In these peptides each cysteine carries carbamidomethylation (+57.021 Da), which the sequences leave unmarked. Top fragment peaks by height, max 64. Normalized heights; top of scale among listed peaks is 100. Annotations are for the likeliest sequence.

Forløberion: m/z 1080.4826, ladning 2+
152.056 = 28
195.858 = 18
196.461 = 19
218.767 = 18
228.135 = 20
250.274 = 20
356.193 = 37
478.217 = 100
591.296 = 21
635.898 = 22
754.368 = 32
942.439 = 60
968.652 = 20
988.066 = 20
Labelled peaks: 478.217 y(4); 591.296 y(5); 754.368 y(6); 942.439 y(8); 228.135 b(2); 356.193 b(3)
Peptide: NLQMNDSCAAISTYLN[+0.9840]SEK
Assignment confidence: 0.85
Next best: another sequence or form, probability 0.15
Modified residues: deamidation on N16
Monoisotopic mass: 2158.9511 Da
Precursor error: -0.2 ppm
Intensity explained: 62%
Cleavages seen: 6 of 18
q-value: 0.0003
Protein's organism: Caenorhabditis elegans
Neutral mass: 2158.951 Da
Order not fixed by the main ion series: N1-L2, M4-I11, S12-T13, N16-K19

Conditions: The material is from Caenorhabditis elegans. Experimental condition: material: whole worm lysate, RNA bait pulldown; time: gravid adult; medium: NGM plates with E. coli HB101. The peptides result from digestion with trypsin. Instrument | Q Exactive. The peak lists were processed by MaxQuant, which moves fragments of known charge to their 1+ m/z.